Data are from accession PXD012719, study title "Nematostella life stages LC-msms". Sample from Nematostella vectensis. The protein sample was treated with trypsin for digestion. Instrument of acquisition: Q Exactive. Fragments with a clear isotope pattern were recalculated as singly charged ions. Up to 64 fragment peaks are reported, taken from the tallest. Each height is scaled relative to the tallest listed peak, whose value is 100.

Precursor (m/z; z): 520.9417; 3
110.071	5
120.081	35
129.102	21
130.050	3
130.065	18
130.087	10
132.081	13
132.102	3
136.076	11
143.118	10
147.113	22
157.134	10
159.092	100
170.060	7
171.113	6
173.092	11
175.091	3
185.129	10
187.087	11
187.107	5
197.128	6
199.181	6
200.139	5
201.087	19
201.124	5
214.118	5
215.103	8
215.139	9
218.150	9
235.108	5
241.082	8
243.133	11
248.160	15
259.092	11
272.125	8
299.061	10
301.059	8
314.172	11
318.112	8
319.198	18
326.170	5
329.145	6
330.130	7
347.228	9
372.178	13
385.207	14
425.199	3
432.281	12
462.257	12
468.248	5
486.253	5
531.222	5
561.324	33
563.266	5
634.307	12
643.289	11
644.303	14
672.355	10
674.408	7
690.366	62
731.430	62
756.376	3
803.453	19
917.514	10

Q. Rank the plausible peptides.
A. MADVNLWGLVDVTK
Confidence: very strong, 99%

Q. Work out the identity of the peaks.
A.
y1-H2O	129.102
y1-NH3	130.087
y1	147.113
W immonium	159.092
a2	175.091
y2	248.160
VDV internal	314.172
b3	318.112
DVN internal	329.145
y3	347.228
GLVD internal	385.207
y4	462.257
b5	531.222
y5	561.324
b6	644.303
y6	674.408
y7	731.430
y8	917.514

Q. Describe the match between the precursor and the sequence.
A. +1.0 ppm, based on a calculated m/z of 520.9412.

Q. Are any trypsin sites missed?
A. The peptide contains none.